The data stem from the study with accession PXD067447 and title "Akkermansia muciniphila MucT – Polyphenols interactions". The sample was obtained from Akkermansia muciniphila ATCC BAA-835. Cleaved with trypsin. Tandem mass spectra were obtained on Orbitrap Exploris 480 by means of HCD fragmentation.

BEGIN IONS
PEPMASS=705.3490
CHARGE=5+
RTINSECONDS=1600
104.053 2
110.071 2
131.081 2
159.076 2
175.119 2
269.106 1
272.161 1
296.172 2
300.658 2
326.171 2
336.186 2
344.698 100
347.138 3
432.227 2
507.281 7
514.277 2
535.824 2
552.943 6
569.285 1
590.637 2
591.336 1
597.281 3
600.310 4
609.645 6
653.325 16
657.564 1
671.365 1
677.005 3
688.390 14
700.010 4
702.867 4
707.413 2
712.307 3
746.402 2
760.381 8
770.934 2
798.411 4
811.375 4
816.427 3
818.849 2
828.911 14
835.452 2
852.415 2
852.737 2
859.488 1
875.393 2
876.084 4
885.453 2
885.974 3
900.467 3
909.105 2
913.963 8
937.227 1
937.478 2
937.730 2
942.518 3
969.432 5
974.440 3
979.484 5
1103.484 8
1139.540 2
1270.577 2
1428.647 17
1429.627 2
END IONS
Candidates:
#1 HMAGMGDKVTVWNRTPREDFPEAVPTPADAAR, tentative, 60%
#2 something unlisted, tentative, 40%
Neutral mass: 3521.709 Da
Ions assigned:
600.310 → y6
876.084 → b23^3+
798.411 → y8
104.053 → imm M
909.105 → b24^3+
175.119 → y1
110.071 → imm H
300.658 → y6^2+
432.227 → y4
269.106 → b2
Probable second peptide in the scan: SAMGLHDVYEPLDPPYRR (3+, m/z 706.01): b2 159.076, b4 347.138, y4 591.336, b6 597.281, y5 688.390, b7 712.307, b8 811.375, b9 974.440, b10 1103.484, b13 1428.647